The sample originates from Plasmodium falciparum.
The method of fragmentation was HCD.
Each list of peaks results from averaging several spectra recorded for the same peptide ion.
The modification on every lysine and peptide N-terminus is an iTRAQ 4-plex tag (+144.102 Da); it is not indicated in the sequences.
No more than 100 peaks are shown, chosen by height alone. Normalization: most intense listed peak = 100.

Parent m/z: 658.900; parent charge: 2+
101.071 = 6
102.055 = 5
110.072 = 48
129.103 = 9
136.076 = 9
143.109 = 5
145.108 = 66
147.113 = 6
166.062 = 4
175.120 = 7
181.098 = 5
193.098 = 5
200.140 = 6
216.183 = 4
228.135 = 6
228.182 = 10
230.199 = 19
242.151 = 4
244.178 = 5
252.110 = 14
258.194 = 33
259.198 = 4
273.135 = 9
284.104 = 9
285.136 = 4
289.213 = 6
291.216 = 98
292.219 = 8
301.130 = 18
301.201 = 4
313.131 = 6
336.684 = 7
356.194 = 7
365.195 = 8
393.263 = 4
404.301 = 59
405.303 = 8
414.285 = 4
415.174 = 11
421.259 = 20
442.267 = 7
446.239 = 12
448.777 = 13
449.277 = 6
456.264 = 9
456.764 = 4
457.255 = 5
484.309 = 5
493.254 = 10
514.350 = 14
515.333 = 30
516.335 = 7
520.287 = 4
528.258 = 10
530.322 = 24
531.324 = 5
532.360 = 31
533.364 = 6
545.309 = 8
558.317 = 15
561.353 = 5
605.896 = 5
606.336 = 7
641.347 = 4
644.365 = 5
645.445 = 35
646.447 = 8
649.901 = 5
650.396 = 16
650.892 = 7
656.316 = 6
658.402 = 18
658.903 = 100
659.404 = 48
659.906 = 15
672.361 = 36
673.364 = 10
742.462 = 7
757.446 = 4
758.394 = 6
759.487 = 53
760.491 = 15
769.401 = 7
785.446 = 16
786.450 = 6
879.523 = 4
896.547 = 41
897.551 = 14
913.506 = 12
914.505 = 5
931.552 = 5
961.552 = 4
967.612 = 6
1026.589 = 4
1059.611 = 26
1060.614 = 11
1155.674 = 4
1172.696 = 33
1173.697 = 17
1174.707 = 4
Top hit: LYHNIQLK (near certain, 99%)
Elemental formula: C56[13C]6H101N15[15N]2O14
Bond coverage: 7 of 7
Interpreted peaks:
mz,ion
101.071,immonium Q
110.072,immonium H
136.076,immonium Y
145.108,whole tag
200.140,internal-NI-CO
228.135,internal-NI
230.199,a1
242.151,internal-IQ
252.110,internal-HN
258.194,b1
259.198,b1 13C
273.135,internal-YH-CO
291.216,y1
292.219,y1 13C
301.130,internal-YH
336.684,b4++
356.194,internal-NIQ
365.195,internal-HNI
393.263,a2
404.301,y2
405.303,y2 13C
415.174,internal-YHN
421.259,b2
448.777,y6++
449.277,y6++ 13C
457.255,b6++
493.254,internal-HNIQ
514.350,y3-H2O
515.333,y3-NH3
516.335,y3-NH3 13C
528.258,internal-YHNI
532.360,y3
533.364,y3 13C
558.317,b3
644.365,a4
645.445,y4
646.447,y4 13C
649.901,prec-H2O++
650.396,prec-NH3++
650.892,prec-NH3++ 13C
658.903,prec++
659.404,prec++ 13C
659.906,prec++ 13C2
672.361,b4
673.364,b4 13C
742.462,y5-NH3
757.446,a5
759.487,y5
760.491,y5 13C
785.446,b5
786.450,b5 13C
879.523,y6-NH3
896.547,y6
897.551,y6 13C
913.506,b6
914.505,b6 13C
1026.589,b7
1059.611,y7
1060.614,y7 13C